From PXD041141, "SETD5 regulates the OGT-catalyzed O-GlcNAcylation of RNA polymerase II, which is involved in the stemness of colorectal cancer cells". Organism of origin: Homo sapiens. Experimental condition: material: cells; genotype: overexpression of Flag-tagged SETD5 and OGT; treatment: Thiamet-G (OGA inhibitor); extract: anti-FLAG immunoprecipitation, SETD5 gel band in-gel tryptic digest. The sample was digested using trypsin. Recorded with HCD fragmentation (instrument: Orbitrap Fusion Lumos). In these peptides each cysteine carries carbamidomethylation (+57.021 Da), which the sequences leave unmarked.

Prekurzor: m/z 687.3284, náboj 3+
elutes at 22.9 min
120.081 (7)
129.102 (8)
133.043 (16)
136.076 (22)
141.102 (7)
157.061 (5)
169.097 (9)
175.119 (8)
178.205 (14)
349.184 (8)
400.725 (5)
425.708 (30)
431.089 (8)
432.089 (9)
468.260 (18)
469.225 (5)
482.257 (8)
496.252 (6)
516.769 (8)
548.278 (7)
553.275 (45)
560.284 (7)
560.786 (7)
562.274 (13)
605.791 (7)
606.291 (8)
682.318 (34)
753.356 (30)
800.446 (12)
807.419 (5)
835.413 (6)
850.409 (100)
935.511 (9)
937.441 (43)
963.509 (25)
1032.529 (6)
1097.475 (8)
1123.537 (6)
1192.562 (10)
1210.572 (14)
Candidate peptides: {"KPLHLD(-h2o)GGYCSPAEGFSSR": "likely"}
Peak identities:
850.409,y8
553.275,y5
937.441,y9
682.318,y6
753.356,y7
425.708,y8²⁺
963.509,b9
136.076,Imm-Y
133.043,Imm-C(cam)
1210.572,b11
562.274,b10²⁺
800.446,b8
1192.562,b11-H2O
935.511,a9
169.097,internal PA
482.257,b9²⁺
349.184,y3
1097.475,y10
606.291,b11²⁺ 13C
175.119,y1
605.791,b11²⁺
141.102,internal PA-CO
120.081,Imm-F
496.252,y4
1123.537,b10
400.725,b8²⁺
469.225,y9²⁺